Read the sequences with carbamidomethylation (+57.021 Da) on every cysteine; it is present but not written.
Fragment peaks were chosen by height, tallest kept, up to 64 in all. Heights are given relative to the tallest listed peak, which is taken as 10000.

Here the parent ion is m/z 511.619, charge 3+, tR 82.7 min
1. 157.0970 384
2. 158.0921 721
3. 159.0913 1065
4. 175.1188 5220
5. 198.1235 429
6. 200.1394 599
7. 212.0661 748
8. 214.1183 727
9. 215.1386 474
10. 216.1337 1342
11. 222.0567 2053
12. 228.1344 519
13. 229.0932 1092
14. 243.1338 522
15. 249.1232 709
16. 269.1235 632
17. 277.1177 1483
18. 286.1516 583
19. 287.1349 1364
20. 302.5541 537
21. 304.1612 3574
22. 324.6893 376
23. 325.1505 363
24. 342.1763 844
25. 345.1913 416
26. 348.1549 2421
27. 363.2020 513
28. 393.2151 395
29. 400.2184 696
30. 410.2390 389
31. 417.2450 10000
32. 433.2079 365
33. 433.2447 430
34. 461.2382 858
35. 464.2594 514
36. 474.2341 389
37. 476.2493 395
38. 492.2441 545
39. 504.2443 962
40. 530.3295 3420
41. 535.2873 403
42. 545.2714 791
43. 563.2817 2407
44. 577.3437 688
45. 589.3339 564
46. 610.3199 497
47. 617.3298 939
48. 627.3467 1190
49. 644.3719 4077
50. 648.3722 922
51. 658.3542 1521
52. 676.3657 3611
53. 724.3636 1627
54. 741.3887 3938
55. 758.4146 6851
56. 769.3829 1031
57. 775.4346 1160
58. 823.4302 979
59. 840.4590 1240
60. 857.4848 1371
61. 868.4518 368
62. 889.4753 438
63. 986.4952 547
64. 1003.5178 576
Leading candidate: SKFEALVNNLIER
Est. probability: 99%
Modified residues: none
Elemental formula: C68H113N19O21
Calculated monoisotopic mass: 1531.8358 Da
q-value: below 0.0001
Precursor neutral mass: 1531.835 Da
Order not fixed by the main ion series: S1-K2
Peak annotations: y1 = 175.1188 | y2 = 304.1612 | y3 = 417.2450 | y4 = 530.3295 | y5 = 644.3719 | y6 = 758.4146 | y7 = 857.4848 | b2 = 216.1337 | b3 = 363.2020 | b4 = 492.2441 | b5 = 563.2817 | b6 = 676.3657 | b7 = 775.4346 | b8 = 889.4753 | b9 = 1003.5178 | y1-NH3 = 158.0921 | y2-H2O = 286.1516 | y2-NH3 = 287.1349 | y3-NH3 = 400.2184 | y5-NH3 = 627.3467 | y6-NH3 = 741.3887 | y7-NH3 = 840.4590 | b2-H2O = 198.1235 | b3-H2O = 345.1913 | b4-H2O = 474.2341 | b5-H2O = 545.2714 | b6-H2O = 658.3542 | b9-NH3 = 986.4952 | a5 = 535.2873 | a6 = 648.3722 | NL-CO internal = 200.1394 | VN internal = 214.1183 | IE-CO internal = 215.1386 | NL internal = 228.1344 | NN internal = 229.0932 | IE internal = 243.1338 | FE-CO internal = 249.1232 | FE internal = 277.1177 | NNL internal = 342.1763 | FEA internal = 348.1549 | FEAL internal = 461.2382 | KFEA internal = 476.2493

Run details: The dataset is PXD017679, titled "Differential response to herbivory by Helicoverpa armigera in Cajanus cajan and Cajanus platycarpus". The specimen is from Cajanus cajan. Sample conditions: material: leaf. Proteins were proteolysed with trypsin. The spectra were recorded on Q Exactive HF.